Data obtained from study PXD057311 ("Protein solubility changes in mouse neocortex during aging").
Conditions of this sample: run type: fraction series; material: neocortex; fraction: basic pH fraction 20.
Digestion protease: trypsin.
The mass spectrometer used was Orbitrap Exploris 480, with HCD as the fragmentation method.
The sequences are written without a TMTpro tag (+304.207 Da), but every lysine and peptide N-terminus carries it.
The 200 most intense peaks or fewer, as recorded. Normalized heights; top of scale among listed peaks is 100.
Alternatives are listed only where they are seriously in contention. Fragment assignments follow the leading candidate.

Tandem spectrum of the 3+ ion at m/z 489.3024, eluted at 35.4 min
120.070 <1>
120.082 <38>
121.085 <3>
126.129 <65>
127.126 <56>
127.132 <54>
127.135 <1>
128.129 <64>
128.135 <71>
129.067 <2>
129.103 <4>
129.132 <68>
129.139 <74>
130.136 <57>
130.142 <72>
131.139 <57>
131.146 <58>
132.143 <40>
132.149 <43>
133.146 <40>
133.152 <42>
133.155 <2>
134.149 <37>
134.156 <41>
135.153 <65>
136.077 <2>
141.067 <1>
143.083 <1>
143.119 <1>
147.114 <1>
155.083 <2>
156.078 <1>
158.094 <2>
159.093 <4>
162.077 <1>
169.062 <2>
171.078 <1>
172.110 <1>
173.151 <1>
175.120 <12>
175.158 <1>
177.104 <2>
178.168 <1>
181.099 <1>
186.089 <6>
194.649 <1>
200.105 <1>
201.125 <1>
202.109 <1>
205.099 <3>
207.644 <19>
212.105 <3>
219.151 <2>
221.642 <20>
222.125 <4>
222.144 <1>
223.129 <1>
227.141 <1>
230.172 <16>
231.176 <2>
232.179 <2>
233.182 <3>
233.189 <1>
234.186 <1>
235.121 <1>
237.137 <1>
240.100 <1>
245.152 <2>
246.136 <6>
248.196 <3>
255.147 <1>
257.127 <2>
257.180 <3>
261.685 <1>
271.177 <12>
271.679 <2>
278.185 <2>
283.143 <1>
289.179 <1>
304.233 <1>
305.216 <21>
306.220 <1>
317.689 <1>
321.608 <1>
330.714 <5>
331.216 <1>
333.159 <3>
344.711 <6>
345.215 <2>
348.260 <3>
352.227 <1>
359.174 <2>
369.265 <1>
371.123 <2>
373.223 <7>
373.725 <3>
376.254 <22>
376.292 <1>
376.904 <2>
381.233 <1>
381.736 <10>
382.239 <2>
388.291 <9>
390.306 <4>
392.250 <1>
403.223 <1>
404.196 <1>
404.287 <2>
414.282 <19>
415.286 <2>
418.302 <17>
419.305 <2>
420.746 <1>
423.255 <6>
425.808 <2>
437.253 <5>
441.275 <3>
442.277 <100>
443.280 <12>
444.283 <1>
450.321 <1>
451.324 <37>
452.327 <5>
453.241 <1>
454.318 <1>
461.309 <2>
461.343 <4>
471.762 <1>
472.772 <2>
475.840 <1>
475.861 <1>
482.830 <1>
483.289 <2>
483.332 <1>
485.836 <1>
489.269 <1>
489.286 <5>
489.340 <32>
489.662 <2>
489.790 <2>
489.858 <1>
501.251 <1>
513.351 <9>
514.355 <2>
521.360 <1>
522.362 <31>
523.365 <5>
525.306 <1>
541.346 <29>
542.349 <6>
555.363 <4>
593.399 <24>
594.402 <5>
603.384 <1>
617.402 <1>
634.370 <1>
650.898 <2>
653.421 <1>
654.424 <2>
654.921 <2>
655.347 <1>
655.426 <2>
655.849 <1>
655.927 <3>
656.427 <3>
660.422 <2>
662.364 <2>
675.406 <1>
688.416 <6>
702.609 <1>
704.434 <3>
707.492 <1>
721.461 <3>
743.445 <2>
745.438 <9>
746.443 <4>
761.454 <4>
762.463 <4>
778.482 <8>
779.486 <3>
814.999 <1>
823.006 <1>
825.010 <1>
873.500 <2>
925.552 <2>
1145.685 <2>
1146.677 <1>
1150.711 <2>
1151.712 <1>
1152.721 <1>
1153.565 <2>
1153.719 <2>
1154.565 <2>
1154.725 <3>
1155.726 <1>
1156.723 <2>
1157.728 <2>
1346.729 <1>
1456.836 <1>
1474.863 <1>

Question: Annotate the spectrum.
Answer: [(120.082, "immonium F"), (121.085, "immonium F isotope"), (126.129, "reporter ion"), (127.126, "reporter ion"), (127.132, "reporter ion"), (127.135, "reporter ion"), (128.129, "reporter ion"), (128.135, "reporter ion"), (129.132, "reporter ion"), (129.139, "reporter ion"), (130.136, "reporter ion"), (130.142, "reporter ion"), (131.139, "reporter ion"), (131.146, "reporter ion"), (132.143, "reporter ion"), (132.149, "reporter ion"), (133.146, "reporter ion"), (133.152, "reporter ion"), (133.155, "reporter ion"), (134.149, "reporter ion"), (134.156, "reporter ion"), (135.153, "reporter ion"), (143.083, "int(AA)"), (158.094, "int(GQ-CO)"), (172.110, "int(QA-CO)"), (177.104, "int(FG-CO)"), (186.089, "int(GQ)"), (200.105, "int(QA)"), (205.099, "int(FG)"), (221.642, "b1 2+"), (222.144, "b1 2+ isotope"), (257.127, "int(GQA)"), (261.685, "y2 2+"), (271.177, "b2 2+"), (271.679, "b2 2+ isotope"), (305.216, "tag ion"), (306.220, "tag ion isotope"), (333.159, "int(FGQ)"), (344.711, "b3 2+"), (345.215, "b3 2+ isotope"), (373.223, "b4 2+"), (373.725, "b4 2+ isotope"), (381.233, "y5-NH3 2+"), (404.196, "int(FGQA)"), (414.282, "a1"), (415.286, "a1 isotope"), (437.253, "b5 2+"), (442.277, "b1"), (443.280, "b1 isotope"), (444.283, "b1 2nd isotope"), (451.324, "y1"), (452.327, "y1 isotope"), (472.772, "b6 2+"), (513.351, "a2"), (514.355, "a2 isotope"), (522.362, "y2"), (523.365, "y2 isotope"), (541.346, "b2"), (542.349, "b2 isotope"), (593.399, "y3"), (594.402, "y3 isotope"), (660.422, "a3"), (688.416, "b3"), (704.434, "y4-NH3"), (721.461, "y4"), (745.438, "b4"), (746.443, "b4 isotope"), (761.454, "y5-NH3"), (762.463, "y5-NH3 isotope"), (778.482, "y5"), (779.486, "y5 isotope"), (873.500, "b5"), (925.552, "y6")]

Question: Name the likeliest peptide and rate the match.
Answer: HVFGQAAK
Reliability: 0.99
Other candidates: none in contention

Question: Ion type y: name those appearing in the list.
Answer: y1, y2, y3, y4, y5 and y6.

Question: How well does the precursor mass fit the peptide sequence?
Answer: Compared with the calculated m/z (489.2972), the error amounts to +10.6 ppm.

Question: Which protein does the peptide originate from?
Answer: Coronin-6 (Coro6, Q920M5), residues 13 to 20.

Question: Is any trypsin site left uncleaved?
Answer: Count: 0.